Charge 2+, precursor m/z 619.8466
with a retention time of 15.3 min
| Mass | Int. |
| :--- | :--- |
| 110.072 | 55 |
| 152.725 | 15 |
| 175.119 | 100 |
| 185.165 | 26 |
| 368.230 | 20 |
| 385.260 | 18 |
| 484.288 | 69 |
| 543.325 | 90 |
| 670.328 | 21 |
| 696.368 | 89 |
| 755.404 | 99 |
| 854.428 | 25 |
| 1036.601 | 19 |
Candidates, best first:
#1 LVRDPDGTPIR | 90%
Mods: none | Calculated monoisotopic mass: 1237.6779 Da | Precursor error: +0.6 ppm | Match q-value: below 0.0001 | Observed mass: 1237.679 Da | Residues whose order the peaks leave open: L1-D4, P5-D6, G7-T8, P9-I10
What each peak is: {"175.119": "y1+", "385.260": "y3+", "543.325": "y5+", "755.404": "y7+", "484.288": "b4+", "696.368": "b6+", "854.428": "b8+", "368.230": "y3-NH3+", "185.165": "a2+"}

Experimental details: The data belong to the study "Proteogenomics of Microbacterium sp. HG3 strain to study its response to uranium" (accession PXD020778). The sample was obtained from Microbacterium sp. Experimental condition: strain: HG3. Digestion enzyme: trypsin. Mass spectrometer: Q Exactive HF.